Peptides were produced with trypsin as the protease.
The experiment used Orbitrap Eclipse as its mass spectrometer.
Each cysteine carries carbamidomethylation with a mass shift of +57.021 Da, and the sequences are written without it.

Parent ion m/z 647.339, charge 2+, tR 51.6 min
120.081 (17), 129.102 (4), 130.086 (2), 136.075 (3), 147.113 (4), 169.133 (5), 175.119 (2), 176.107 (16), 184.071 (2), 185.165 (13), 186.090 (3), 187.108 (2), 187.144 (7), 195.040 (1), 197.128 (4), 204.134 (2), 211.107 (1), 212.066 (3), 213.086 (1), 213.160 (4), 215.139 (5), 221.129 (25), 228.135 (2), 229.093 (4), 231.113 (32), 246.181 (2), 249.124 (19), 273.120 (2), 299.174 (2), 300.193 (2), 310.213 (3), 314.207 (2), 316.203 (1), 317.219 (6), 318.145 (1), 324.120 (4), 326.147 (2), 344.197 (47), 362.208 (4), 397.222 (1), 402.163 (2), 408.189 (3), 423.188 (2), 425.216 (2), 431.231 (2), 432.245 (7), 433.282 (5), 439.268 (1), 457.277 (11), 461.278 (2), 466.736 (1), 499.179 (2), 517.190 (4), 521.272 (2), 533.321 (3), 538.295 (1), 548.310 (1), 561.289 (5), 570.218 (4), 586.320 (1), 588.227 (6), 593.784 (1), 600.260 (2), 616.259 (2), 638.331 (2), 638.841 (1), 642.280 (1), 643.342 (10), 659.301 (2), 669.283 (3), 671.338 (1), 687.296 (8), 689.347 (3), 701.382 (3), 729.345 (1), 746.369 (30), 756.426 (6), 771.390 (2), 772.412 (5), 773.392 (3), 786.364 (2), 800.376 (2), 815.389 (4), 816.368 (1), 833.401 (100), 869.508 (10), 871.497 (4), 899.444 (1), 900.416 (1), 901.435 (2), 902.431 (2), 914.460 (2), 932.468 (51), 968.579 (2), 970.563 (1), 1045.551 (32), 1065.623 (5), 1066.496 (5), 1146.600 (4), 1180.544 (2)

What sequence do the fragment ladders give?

Given a precursor m/z of 647.339 and a charge of 2+, the neutral mass equals 1292.663 Da.

For the y series, read from the C-terminus and start from water plus a proton (19.018):
y1 147.113: +128.095 = K
y2 246.181: +99.068 = V
y3 317.219: +71.038 = A
y4 432.245: +115.026 = D
y5 561.289: +129.044 = E
y6 689.347: +128.058 = Q
y7 746.369: +57.022 = G
y8 833.401: +87.032 = S
y9 932.468: +99.067 = V
y10 1045.551: +113.083 = L/I
y11 1146.600: +101.049 = T
Taking the last y ion from MH+ leaves 147.07 = F

The b-ion series, read from the N-terminus, with a start of 1.007 (one proton):
b2 249.124: +248.117 = a gap (could be F + T, in either order)
b3 362.208: +113.084 = L/I
b4 461.278: +99.070 = V
b5 548.310: +87.032 = S

It matches FTLVSGQEDAVK, which is 1292.661 Da by calculation. The masses do not tell L from I, so that choice is not read from the ladders.

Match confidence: confident, 99%
Peaks accounted for:
| m/z | ion |
|---|---|
| 120.081 | immonium F |
| 129.102 | y1-18 |
| 130.086 | y1-17 |
| 147.113 | y1 |
| 185.165 | internal LV-28 |
| 187.108 | internal VS |
| 187.144 | internal TL-28 |
| 197.128 | internal TL-18 |
| 213.160 | internal LV |
| 215.139 | internal TL |
| 221.129 | a2 |
| 231.113 | b2-18 |
| 246.181 | y2 |
| 249.124 | b2 |
| 273.120 | internal SGQ |
| 300.193 | y3-17 |
| 314.207 | internal TLV |
| 317.219 | y3 |
| 344.197 | b3-18 |
| 362.208 | b3 |
| 402.163 | internal SGQE |
| 432.245 | y4 |
| 433.282 | a4 |
| 461.278 | b4 |
| 466.736 | y9^2+ |
| 548.310 | b5 |
| 561.289 | y5 |
| 638.331 | parent-18^2+ |
| 671.338 | y6-18 |
| 689.347 | y6 |
| 729.345 | y7-17 |
| 746.369 | y7 |
| 815.389 | y8-18 |
| 816.368 | y8-17 |
| 833.401 | y8 |
| 914.460 | y9-18 |
| 932.468 | y9 |
| 1045.551 | y10 |
| 1146.600 | y11 |